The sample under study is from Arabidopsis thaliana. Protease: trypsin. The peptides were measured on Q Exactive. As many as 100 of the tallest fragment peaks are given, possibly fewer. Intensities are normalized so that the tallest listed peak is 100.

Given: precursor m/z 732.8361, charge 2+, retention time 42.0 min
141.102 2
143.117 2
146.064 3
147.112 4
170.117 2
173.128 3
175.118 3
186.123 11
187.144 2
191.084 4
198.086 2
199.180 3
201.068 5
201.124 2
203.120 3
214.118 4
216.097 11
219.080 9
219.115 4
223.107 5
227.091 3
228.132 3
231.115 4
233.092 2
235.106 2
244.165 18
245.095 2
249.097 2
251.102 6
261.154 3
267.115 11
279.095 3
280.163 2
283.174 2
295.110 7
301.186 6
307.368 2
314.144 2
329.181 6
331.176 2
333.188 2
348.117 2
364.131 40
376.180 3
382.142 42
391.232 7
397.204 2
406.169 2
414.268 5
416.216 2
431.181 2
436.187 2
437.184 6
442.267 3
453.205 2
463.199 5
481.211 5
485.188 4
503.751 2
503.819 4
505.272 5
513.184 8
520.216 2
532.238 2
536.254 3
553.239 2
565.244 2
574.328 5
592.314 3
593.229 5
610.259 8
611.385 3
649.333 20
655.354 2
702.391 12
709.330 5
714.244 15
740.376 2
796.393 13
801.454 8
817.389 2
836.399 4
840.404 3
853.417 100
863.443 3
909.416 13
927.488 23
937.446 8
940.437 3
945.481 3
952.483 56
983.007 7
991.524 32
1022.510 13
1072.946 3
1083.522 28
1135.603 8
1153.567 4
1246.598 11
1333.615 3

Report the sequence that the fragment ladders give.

Since the precursor at m/z 732.8361 has charge 2+, its neutral mass is 1463.658 Da.

y ladder from the C-terminus, baseline water + proton = 19.018:
y1 147.112: +128.094 = K
y2 244.165: +97.053 = P
y3 391.232: +147.067 = F
y4 505.272: +114.040 = N
y5 592.314: +87.042 = S
y6 649.333: +57.019 = G
y7 796.393: +147.060 = F
y8 853.417: +57.024 = G
y9 952.483: +99.066 = V
y10 1083.522: +131.039 = M
y11 1246.598: +163.076 = Y
y12 1333.615: +87.017 = S
Gap from the last y ion to MH+: 131.05 = M

Take a proton (1.007) as the start and read the b series from the N-terminus:
b2 219.080: +218.073 = tentatively A + M(+15.99), or M + S, order unknown
b3 382.142: +163.062 = Y
b4 513.184: +131.042 = M

Matched to MSYMVGFGSNFPK, 1463.658 Da calc.

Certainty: 0.99
Peak assignments: 147.11: y1; 191.08: a2; 201.07: b2-H2O; 203.12: internal-MV-CO; 219.08: b2; 223.11: internal-SY-CO; 231.12: internal-MV; 233.09: internal-SY-H2O; 244.17: y2; 251.10: internal-SY; 267.12: internal-YM-CO; 295.11: internal-YM; 364.13: b3-H2O; 382.14: b3; 391.23: y3; 406.17: internal-FGSN; 481.21: internal-SYMV; 485.19: a4; 505.27: y4; 513.18: b4; 592.31: y5; 649.33: y6; 796.39: y7; 836.40: y8-NH3; 853.42: y8; 952.48: y9; 1083.52: y10; 1246.60: y11; 1333.62: y12
Another precursor seems to contribute: GTGLILGTEFVDNK, 2+, precursor 732.39. Ions: 216.10: b3; 261.15: y2; 329.18: b4; 376.18: y3; 442.27: b5; 1022.51: y9